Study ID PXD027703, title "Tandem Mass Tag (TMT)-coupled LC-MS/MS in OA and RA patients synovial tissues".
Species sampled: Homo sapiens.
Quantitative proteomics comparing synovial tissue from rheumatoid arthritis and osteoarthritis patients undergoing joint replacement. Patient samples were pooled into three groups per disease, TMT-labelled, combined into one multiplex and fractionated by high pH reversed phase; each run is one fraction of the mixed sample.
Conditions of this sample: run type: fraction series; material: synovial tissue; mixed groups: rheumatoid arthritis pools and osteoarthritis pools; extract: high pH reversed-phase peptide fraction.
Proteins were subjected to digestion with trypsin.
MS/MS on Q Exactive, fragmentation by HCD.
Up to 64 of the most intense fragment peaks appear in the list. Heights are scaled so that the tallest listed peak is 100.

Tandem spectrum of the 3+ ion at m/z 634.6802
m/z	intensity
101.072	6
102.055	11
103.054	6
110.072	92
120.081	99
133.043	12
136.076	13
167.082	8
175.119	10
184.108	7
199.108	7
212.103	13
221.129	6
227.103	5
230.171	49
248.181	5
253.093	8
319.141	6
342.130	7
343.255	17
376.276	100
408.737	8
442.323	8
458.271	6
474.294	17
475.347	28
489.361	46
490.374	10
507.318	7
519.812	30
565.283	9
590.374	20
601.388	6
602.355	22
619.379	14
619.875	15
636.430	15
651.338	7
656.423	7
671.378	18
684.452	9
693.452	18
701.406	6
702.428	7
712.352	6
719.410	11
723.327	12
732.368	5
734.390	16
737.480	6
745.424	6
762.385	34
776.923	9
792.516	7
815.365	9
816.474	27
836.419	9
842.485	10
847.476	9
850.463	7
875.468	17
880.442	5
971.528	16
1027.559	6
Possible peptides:
- [+229.1629]-LMQC[+57.0215]LPNPEDVK[+229.1629] (confidence 0.99)
Modified residues: a TMT 6/10/11-plex tag on the N-terminus, carbamidomethylation on C4 and a TMT 6/10/11-plex tag on K12; Formula: C77[13C]8H142N18[15N]2O24S2; Mass error: +1.6 ppm; Share of listed intensity explained: 40%; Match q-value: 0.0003; Protein's organism: Homo sapiens; Order not shown by the fragments: P6-N7
Annotated peaks:
101.072 → Imm-Q
102.055 → Imm-E
133.043 → Imm-C(cam)
230.171 → whole tag
342.130 → internal PED
343.255 → b1+
376.276 → y1+
408.737 → y5++
474.294 → b2+
475.347 → y2+
590.374 → y3+
602.355 → b3+
701.406 → y4-H2O+
719.410 → y4+
734.390 → a4+
762.385 → b4+
816.474 → y5+
847.476 → a5+
875.468 → b5+
1027.559 → y7+
Probably co-isolated: [+229.1629]-GYDFPAVLR, 2+, precursor 633.86. Ions: y1+ 175.119, b3+ 565.283, y6+ 702.428, b4+ 712.352, b6+ 880.442